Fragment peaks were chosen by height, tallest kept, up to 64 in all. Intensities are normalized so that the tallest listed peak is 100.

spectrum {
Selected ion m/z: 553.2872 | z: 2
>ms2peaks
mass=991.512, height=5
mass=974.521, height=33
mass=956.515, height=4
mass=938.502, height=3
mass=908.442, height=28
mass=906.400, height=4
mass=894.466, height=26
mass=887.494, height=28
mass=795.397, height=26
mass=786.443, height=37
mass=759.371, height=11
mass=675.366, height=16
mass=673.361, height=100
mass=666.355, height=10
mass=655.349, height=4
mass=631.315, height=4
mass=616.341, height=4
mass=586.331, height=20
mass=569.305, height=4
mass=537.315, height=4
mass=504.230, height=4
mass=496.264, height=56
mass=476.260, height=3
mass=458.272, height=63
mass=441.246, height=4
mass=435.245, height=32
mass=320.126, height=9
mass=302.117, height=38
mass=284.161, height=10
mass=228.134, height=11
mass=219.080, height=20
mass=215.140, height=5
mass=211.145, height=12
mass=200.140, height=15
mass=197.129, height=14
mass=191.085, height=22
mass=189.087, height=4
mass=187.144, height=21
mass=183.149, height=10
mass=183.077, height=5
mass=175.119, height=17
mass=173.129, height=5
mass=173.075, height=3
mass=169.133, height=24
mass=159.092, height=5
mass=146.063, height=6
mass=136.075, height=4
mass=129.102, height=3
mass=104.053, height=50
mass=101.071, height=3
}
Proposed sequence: MSTLSQPVSR (99%)
Mods: none
Calculated monoisotopic mass: 1104.5597 Da
Mass error: +0.1 ppm
Explained intensity: 67%
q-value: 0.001
Protein match: A-kinase anchor protein SPHKAP (Sphkap, Q6NSW3)
Position in protein: 1088-1097
Neutral mass: 1104.560 Da
Fragment ions: 101.07 Q immonium | 104.05 M immonium | 169.13 int. PV-CO | 175.12 y1 | 187.14 int. TL-CO | 189.09 int. ST | 191.09 a2 | 197.13 int. PV | 215.14 int. TL | 219.08 b2 | 284.16 int. PVS | 302.12 b3-H2O | 320.13 b3 | 435.25 y8-H2O++ | 441.25 y4-NH3 | 458.27 y4 | 569.31 y5-NH3 | 586.33 y5 | 655.35 y6-H2O | 673.36 y6 | 786.44 y7 | 887.49 y8 | 956.52 y9-H2O | 974.52 y9

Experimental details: The sample originates from Mus musculus. Sample details: material: brain. Digestion was done with trypsin. For these measurements the instrument was Q Exactive.